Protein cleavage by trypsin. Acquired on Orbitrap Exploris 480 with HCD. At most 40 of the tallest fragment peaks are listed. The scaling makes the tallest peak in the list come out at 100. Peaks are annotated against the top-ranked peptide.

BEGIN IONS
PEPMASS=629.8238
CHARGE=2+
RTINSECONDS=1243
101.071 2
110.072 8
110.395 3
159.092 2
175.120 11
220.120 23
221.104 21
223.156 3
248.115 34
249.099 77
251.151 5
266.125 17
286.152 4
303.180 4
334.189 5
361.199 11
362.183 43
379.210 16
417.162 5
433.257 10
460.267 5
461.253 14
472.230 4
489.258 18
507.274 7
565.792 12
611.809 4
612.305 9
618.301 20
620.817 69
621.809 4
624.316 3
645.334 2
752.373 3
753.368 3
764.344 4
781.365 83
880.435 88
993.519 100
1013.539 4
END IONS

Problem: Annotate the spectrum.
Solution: y1 +R (175.12), y2 +Q (303.18), y3 +W (489.26), y4 +E (618.30), y5 +Y (781.37), y6 +V (880.44), y7 +L (993.52), y8++ +H (565.79), b2 +QH (266.13), b3 +L (379.21), y2-NH3 (286.15), y3-NH3 (472.23), y5-NH3 (764.34), b2-H2O (248.12), b2-NH3 (249.10), b3-H2O (361.20), b3-NH3 (362.18), b4-H2O (460.27), b4-NH3 (461.25), b5-NH3 (624.32), b6-H2O (752.37), a1 (101.07), precursor-H2O++ (620.82), internal-HL-CO (223.16), internal-HL (251.15), Imm-H (110.07), Imm-W (159.09)

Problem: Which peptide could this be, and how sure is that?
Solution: QHLVYEWQR (99%)

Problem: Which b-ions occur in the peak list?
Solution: b2 and b3.

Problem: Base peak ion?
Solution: m/z 993.519 is identified as y7, representing the last 7 residues (LVYEWQR), charge 1+.